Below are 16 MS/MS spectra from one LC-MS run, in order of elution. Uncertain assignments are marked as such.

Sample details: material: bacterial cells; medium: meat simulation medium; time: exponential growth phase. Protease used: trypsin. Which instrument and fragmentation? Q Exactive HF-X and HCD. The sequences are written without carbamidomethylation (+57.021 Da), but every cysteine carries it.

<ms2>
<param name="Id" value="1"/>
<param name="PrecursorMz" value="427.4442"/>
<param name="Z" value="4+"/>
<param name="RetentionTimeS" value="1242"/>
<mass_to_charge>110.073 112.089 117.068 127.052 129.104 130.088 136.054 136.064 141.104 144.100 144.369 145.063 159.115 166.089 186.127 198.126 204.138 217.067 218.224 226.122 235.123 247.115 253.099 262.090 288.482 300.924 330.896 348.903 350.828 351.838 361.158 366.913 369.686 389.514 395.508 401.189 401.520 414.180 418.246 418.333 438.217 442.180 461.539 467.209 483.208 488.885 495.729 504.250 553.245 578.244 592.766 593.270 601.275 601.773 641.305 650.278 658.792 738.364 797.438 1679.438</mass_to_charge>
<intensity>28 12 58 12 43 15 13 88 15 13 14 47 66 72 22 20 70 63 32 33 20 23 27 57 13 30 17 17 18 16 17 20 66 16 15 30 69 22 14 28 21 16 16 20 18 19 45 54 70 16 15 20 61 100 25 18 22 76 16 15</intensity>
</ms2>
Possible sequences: {"GSVM(+15.99)NPN(+0.98)DHPHGGGEGK": 0.90}
Ions assigned:
mz,ion
110.073,immonium H
117.068,a2
127.052,b2-H2O
129.104,y1-H2O
130.088,y1-NH3
145.063,b2
186.127,y2-H2O
204.138,y2
226.122,b3-H2O
235.123,int. HP
247.115,int. VM(+15.99)
253.099,int. DH
262.090,int. M(+15.99)N
361.158,int. VM(+15.99)N
369.686,y8++
401.520,y12+++
438.217,y9++
495.729,y10++
504.250,y6
553.245,y11++
592.766,y12-H2O++
593.270,y12-H2O++ M+1
601.773,y12++
641.305,y7
650.278,y13-NH3++
658.792,y13++
738.364,y8

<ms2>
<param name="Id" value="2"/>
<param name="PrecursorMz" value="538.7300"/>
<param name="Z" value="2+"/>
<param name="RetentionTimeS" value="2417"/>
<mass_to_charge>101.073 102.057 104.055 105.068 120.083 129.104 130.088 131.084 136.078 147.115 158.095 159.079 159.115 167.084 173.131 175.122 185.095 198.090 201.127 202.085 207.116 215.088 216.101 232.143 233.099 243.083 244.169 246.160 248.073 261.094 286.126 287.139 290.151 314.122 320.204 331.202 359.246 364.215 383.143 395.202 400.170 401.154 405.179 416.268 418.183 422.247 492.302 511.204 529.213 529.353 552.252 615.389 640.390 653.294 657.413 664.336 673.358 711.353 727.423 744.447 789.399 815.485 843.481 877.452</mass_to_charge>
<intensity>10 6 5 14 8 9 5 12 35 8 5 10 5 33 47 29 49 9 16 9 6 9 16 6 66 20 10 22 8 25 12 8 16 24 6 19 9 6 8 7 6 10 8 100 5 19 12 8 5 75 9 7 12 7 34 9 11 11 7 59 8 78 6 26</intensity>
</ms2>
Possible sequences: {"EMYTFN(+0.98)DR": 0.90}
Ions assigned:
mz,ion
102.057,a1
104.055,immonium M
120.083,immonium F
136.078,immonium Y
158.095,y1-NH3
175.122,y1
233.099,a2
243.083,b2-H2O
261.094,b2
290.151,y2
400.170,y6-NH3++
405.179,y3
552.252,y4
653.294,y5

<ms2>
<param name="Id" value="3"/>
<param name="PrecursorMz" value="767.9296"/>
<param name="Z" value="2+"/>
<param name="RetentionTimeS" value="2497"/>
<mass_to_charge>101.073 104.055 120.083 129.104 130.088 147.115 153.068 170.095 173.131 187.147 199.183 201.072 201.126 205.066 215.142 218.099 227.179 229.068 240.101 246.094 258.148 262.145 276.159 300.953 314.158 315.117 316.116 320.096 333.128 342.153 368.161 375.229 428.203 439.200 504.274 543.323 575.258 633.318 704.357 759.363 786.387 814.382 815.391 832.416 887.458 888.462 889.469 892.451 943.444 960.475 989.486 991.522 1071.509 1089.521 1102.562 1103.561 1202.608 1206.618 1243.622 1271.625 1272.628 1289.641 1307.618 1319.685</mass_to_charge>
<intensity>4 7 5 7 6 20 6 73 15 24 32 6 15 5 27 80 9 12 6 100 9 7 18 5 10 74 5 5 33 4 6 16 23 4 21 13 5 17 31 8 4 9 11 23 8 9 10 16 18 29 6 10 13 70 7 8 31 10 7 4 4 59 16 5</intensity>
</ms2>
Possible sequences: {"TIISQVSDNNTTIK as its M+1 isotope": 0.80}
Ions assigned:
mz,ion
101.073,immonium Q
129.104,y1-H2O
130.088,y1-NH3
147.115,y1
187.147,a2
215.142,b2
543.323,b5
892.451,y8
991.522,y9
1102.562,y10-NH3
1103.561,y10-NH3 M+1
1206.618,y11

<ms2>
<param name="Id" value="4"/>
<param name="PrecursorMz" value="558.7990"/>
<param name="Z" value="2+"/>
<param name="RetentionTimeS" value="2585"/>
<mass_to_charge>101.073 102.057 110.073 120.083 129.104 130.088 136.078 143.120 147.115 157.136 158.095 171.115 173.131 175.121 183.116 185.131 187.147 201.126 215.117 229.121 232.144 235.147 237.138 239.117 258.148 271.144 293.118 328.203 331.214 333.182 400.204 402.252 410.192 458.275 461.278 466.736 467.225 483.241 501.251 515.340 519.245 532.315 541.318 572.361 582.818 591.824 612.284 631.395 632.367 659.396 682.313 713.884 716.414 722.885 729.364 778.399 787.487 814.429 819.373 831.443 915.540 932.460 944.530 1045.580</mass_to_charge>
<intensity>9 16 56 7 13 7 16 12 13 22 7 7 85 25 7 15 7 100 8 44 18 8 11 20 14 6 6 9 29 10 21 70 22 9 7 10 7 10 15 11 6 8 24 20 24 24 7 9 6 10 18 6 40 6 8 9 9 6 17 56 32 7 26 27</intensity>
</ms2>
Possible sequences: {"ALIHYADGEK": 0.90}
Ions assigned:
mz,ion
102.057,immonium E
110.073,immonium H
129.104,y1-H2O
130.088,y1-NH3
136.078,immonium Y
147.115,y1
157.136,a2
185.131,b2
258.148,y2-H2O
333.182,y3
410.192,y7++
466.736,y8++
519.245,y5
682.313,y6
819.373,y7
932.460,y8

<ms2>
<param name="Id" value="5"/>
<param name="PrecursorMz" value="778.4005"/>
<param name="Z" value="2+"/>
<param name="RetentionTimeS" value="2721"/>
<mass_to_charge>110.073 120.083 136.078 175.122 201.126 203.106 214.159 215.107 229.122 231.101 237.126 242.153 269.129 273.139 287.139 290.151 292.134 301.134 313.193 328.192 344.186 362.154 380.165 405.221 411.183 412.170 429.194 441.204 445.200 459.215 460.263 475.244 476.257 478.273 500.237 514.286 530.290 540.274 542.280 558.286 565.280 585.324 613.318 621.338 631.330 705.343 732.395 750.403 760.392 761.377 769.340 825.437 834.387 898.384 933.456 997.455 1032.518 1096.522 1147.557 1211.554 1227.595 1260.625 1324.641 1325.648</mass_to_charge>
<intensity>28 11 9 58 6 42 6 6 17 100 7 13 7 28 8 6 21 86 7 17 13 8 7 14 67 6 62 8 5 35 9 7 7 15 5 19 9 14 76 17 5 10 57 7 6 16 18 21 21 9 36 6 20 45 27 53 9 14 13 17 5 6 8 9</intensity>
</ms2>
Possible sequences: {"IDVADYQGQNYLR as its M+1 isotope": 0.35}
Ions assigned:
mz,ion
136.078,immonium Y
175.122,y1
201.126,a2
229.122,b2
328.192,b3
750.403,y6
1227.595,y10

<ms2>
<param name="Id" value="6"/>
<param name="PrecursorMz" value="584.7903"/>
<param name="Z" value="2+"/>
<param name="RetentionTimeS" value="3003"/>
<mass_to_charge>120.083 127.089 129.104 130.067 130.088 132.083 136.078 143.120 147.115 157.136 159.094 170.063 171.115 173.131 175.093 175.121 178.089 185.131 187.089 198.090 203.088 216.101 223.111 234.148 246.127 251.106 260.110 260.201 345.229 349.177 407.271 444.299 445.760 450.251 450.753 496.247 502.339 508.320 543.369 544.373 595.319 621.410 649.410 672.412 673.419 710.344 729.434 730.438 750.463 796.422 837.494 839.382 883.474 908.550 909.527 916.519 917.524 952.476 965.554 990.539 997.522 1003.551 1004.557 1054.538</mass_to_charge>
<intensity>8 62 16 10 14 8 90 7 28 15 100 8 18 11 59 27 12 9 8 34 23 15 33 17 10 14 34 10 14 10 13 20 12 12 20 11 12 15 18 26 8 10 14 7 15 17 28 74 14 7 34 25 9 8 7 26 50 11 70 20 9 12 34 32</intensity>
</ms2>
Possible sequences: {"GSALEDVFDSK as its M+1 isotope": 0.90}
Ions assigned:
mz,ion
120.083,immonium F
129.104,y1-H2O
130.088,y1-NH3
147.115,y1
198.090,b3-H2O
216.101,b3
234.148,y2
349.177,y3
496.247,y4
595.319,y5
710.344,y6
839.382,y7
952.476,y8

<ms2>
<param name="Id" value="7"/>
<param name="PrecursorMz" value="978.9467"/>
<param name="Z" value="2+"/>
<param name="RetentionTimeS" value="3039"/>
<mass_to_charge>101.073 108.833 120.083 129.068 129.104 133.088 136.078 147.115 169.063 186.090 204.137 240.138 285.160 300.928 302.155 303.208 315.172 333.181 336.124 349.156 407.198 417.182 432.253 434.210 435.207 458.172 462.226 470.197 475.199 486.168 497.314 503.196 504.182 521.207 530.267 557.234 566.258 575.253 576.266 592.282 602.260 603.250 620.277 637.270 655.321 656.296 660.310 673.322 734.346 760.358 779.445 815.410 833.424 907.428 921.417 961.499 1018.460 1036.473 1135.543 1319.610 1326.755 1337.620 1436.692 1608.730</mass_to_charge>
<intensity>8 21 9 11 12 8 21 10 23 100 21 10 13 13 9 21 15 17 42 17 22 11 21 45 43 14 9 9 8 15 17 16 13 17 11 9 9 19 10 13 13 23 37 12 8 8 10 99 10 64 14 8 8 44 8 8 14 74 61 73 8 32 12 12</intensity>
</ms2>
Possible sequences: {"GQYGDVW(+15.99)VEFSPNEEGK": 0.90}
Ions assigned:
mz,ion
101.073,immonium Q
120.083,immonium F
129.104,y1-H2O
136.078,immonium Y
147.115,y1
169.063,b2-NH3
186.090,b2
204.137,y2
302.155,int. VW(+15.99)
315.172,y3-H2O
333.181,y3
336.124,int. YGD
349.156,b3
417.182,int. DVW(+15.99)
462.226,y4
470.197,int. PNEE
503.196,b5-H2O
504.182,b5-NH3
521.207,b5
530.267,int. VW(+15.99)VE
576.266,y5
592.282,a6
602.260,b6-H2O
603.250,b6-NH3
620.277,b6
656.296,y6-NH3
660.310,y11-H2O++
673.322,y6
760.358,y7
907.428,y8
921.417,b8
1018.460,y9-H2O
1036.473,y9
1135.543,y10
1319.610,y11-H2O
1337.620,y11
1436.692,y12
1608.730,y14

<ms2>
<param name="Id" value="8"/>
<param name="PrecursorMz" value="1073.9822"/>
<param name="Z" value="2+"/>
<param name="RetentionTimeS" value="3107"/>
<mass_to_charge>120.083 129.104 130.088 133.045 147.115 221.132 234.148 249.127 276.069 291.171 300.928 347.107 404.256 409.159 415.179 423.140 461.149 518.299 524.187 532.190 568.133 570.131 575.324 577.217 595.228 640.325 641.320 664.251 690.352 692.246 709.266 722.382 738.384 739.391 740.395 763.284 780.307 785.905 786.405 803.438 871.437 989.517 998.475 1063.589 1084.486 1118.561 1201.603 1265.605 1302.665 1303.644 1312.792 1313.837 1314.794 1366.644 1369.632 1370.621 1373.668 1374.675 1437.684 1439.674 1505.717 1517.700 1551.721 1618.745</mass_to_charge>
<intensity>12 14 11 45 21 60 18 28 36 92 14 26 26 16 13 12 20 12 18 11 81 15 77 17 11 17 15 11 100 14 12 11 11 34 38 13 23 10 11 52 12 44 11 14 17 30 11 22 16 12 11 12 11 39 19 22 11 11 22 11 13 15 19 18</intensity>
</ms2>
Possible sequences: {"TFCDANATM(+15.99)EWIDGNIGSK as its M+1 isotope": 0.99}
Ions assigned:
mz,ion
120.083,immonium F
129.104,y1-H2O
130.088,y1-NH3
133.045,immonium C(cam)
147.115,y1
221.132,a2
234.148,y2
249.127,b2
276.069,int. CD
291.171,y3
347.107,int. CDA
404.256,y4
409.159,b3
423.140,int. FCD
461.149,int. CDAN
518.299,y5
524.187,b4
575.324,y6
577.217,b5-H2O
595.228,b5
690.352,y7
692.246,b6-NH3
709.266,b6
763.284,b7-NH3
780.307,b7
786.405,y8-NH3
803.438,y8
989.517,y9
1118.561,y10
1201.603,y11-CH4SO
1265.605,y11
1366.644,y12
1437.684,y13
1551.721,y14

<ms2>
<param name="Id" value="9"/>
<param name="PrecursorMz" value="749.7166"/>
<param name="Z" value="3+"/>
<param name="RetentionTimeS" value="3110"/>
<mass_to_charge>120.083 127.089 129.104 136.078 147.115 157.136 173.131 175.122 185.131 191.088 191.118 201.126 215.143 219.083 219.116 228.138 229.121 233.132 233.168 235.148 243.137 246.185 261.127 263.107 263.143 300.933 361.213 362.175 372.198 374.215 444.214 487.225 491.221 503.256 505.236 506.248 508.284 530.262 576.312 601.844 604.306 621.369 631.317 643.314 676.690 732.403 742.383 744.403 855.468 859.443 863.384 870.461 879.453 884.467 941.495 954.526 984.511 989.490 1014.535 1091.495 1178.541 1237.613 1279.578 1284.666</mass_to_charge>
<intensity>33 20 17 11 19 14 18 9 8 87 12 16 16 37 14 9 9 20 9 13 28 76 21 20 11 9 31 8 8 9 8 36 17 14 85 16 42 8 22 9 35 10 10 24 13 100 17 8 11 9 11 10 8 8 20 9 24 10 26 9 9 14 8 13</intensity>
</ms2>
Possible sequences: {"M(+15.99)APYLEQLSNVEIVHTEEK as its M+1 isotope": 0.99}
Ions assigned:
mz,ion
129.104,y1-H2O
136.078,immonium Y
147.115,y1
191.088,a2
219.083,b2
374.215,int. PYL
503.256,int. PYLE
506.248,y4
631.317,int. PYLEQ
643.314,y5
676.690,y17+++
742.383,y6
744.403,int. PYLEQL
855.468,y7
884.467,y15++
984.511,y8
1014.535,y17++
1284.666,y11

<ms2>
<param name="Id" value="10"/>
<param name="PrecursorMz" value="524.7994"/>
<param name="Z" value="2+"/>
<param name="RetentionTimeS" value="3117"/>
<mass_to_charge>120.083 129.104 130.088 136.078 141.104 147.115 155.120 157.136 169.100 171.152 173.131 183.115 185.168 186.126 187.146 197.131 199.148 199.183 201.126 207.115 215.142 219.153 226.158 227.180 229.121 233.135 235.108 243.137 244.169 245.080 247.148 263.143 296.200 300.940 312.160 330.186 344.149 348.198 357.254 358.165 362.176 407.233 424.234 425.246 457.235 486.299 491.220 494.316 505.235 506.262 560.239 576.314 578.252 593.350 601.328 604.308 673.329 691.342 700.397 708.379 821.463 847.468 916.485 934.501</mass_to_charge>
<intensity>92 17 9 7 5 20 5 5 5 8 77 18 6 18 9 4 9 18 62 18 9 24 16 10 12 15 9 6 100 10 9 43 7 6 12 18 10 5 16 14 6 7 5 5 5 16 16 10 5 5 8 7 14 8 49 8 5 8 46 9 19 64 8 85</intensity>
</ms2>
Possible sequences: {"ISFVDELPK as its M+1 isotope": 0.99}
Ions assigned:
mz,ion
120.083,immonium F
129.104,y1-H2O
130.088,y1-NH3
147.115,y1
173.131,a2
183.115,b2-H2O
201.126,b2
215.142,int. EL-CO
219.153,int. FV-CO
226.158,y2-H2O
243.137,int. EL
244.169,y2
245.080,int. DE
247.148,int. FV
330.186,b3-H2O
344.149,int. VDE
348.198,b3
357.254,y3
358.165,int. DEL
362.176,int. FVD
424.234,y7++
457.235,int. VDEL
486.299,y4
491.220,int. FVDE
601.328,y5
673.329,b6-H2O
691.342,b6
700.397,y6
847.468,y7
916.485,y8-H2O
934.501,y8

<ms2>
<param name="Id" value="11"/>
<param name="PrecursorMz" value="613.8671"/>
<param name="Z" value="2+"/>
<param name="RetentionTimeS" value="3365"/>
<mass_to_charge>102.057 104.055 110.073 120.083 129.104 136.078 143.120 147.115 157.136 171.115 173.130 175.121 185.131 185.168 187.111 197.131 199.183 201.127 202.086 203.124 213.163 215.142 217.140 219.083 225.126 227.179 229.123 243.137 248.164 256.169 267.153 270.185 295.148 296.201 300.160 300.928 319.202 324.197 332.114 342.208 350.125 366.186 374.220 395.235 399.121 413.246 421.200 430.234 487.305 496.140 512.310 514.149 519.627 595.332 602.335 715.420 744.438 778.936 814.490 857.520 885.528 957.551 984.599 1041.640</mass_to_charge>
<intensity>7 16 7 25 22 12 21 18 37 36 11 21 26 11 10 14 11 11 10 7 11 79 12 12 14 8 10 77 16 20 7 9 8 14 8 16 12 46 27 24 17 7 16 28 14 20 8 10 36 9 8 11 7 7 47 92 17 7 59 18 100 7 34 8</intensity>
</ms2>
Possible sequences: {"ELVAVLDLAQR": 0.99}
Ions assigned:
mz,ion
102.057,a1
143.120,int. VA-CO
157.136,int. LA-CO
171.115,int. VA
175.121,y1
185.131,int. LA
185.168,int. LV-CO
201.127,int. LD-CO
213.163,int. LV
215.142,a2
225.126,b2-H2O
229.123,int. LD
243.137,b2
270.185,int. VAV
300.160,int. DLA
324.197,b3-H2O
342.208,b3
374.220,y3
395.235,b4-H2O
413.246,b4
487.305,y4
512.310,b5
602.335,y5
715.420,y6
814.490,y7
885.528,y8
984.599,y9

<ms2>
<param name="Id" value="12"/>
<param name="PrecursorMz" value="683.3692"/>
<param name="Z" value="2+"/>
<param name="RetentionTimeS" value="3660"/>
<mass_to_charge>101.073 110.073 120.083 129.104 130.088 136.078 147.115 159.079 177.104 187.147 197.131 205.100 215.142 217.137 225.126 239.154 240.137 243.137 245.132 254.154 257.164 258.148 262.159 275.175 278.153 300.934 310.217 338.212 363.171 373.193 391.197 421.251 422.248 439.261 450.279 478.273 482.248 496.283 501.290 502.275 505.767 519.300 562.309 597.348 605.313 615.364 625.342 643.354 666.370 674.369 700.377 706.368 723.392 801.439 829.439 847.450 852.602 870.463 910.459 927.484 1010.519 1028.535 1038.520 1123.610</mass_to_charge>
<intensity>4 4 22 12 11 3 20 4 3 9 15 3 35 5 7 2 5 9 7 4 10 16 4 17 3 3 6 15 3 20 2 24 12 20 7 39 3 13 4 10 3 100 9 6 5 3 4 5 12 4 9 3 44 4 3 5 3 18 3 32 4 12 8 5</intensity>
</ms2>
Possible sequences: {"(-18.01)-ELLTGFGFPFQK": 0.65}
Ions assigned:
mz,ion
101.073,immonium Q
120.083,immonium F
129.104,y1-H2O
130.088,y1-NH3
147.115,y1
159.079,int. TG
177.104,int. GF-CO
187.147,int. LT-CO
197.131,a2
205.100,int. GF
215.142,int. LT
217.137,int. FP-CO
225.126,b2
245.132,int. FP
257.164,y2-H2O
258.148,y2-NH3
275.175,y2
310.217,a3
338.212,b3
363.171,int. TGFG
373.193,int. PFQ
421.251,b4-H2O
422.248,y3
439.261,b4
478.273,b5-H2O
496.283,b5
501.290,y4-H2O
502.275,y4-NH3
505.767,y9-H2O++
519.300,y4
562.309,y10-H2O++
625.342,b6-H2O
643.354,b6
666.370,y5
674.369,precursor-H2O++
700.377,b7
706.368,y6-NH3
723.392,y6
829.439,b8-H2O
847.450,b8
870.463,y7
910.459,y8-NH3
927.484,y8
1010.519,y9-H2O
1028.535,y9
1123.610,y10-H2O

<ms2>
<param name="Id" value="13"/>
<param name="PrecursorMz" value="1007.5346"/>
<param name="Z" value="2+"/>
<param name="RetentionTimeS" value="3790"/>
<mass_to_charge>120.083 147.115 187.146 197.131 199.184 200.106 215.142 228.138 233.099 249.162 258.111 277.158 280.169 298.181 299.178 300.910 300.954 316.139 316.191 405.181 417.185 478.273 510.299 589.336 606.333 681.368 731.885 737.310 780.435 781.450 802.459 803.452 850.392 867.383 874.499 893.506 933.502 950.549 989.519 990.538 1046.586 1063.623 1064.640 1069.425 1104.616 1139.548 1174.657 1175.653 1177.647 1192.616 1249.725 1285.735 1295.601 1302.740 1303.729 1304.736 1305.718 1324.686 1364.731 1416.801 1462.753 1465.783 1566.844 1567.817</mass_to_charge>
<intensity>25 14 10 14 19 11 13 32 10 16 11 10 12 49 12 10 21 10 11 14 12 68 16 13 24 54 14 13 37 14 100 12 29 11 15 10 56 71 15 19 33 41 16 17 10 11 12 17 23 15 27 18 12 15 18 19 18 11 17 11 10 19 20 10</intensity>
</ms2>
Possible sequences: {"ITTMTTDWLGLVGNSYIK as its M+1 isotope": 0.99}
Ions assigned:
mz,ion
147.115,y1
187.146,a2
197.131,b2-H2O
215.142,b2
298.181,b3-H2O
316.191,b3
510.299,y4
606.333,y5-H2O
681.368,y6
780.435,y7
893.506,y8
933.502,y9-NH3
950.549,y9
1046.586,y10-NH3
1063.623,y10
1249.725,y11
1364.731,y12
1465.783,y13
1566.844,y14

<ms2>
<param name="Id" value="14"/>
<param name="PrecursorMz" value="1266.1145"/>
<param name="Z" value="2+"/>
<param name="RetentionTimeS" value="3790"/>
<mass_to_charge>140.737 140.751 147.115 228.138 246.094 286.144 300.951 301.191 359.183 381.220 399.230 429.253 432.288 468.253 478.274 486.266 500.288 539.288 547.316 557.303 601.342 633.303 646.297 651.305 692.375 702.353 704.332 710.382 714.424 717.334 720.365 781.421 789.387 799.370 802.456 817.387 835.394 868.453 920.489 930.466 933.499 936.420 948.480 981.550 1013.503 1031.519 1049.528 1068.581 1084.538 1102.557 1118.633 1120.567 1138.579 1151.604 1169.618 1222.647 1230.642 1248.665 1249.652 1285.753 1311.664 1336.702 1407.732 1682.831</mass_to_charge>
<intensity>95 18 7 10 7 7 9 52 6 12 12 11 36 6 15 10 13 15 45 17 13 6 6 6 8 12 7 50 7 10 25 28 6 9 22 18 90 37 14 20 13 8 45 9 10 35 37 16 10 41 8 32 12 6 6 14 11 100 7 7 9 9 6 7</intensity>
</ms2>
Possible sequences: {"ADVQTMAMGM(+15.99)AASMGSFLLTAGAPGK as its M+1 isotope": 0.70, "ADVQTMAM(+15.99)GMAASMGSFLLTAGAPGK as its M+1 isotope": 0.15}
Ions assigned (best match):
mz,ion
147.115,y1
286.144,b3
301.191,y3
429.253,y5
500.288,y6
601.342,y7
646.297,b6
714.424,y8
717.334,b7
1118.633,y12
1336.702,y14
1407.732,y15
1682.831,y18

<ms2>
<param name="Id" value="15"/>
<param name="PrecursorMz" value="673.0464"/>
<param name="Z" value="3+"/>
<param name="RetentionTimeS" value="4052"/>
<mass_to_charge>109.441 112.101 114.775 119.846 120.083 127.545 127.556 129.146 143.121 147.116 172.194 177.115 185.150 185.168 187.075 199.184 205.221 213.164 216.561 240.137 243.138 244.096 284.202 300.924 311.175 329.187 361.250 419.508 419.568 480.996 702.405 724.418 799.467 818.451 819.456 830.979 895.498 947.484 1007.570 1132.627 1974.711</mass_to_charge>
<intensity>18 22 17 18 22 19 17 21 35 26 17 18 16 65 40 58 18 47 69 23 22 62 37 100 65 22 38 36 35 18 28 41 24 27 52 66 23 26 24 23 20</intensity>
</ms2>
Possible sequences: {"ADGINVLDIVAHDN(-17.03)LIITK": 0.35}
Ions assigned:
mz,ion
147.116,y1
187.075,b2
244.096,b3
284.202,int. IVA
361.250,y3
724.418,y13++
799.467,y7
830.979,y15++
1007.570,y9

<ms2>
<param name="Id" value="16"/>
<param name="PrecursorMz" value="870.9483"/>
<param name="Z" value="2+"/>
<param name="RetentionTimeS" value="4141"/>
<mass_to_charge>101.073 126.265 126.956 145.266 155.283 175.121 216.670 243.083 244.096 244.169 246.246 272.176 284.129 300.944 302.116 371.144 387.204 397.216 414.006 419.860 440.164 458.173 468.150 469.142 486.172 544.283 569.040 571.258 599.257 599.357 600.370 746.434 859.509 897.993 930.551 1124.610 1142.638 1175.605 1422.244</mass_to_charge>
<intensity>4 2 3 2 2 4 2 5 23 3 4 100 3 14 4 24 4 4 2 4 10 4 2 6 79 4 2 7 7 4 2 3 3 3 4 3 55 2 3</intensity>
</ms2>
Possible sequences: {"(-18.01)-EMQDIPDALFIVDPR": 0.75}
Ions assigned:
mz,ion
101.073,immonium Q
175.121,y1
243.083,b2
244.096,int. QD
272.176,y2
284.129,int. PDA
371.144,b3
387.204,y3
397.216,int. IPDA
458.173,a4
469.142,b4-NH3
486.172,b4
544.283,int. PDALF
571.258,a5
599.257,b5
599.357,y5
746.434,y6
859.509,y7
930.551,y8
1142.638,y10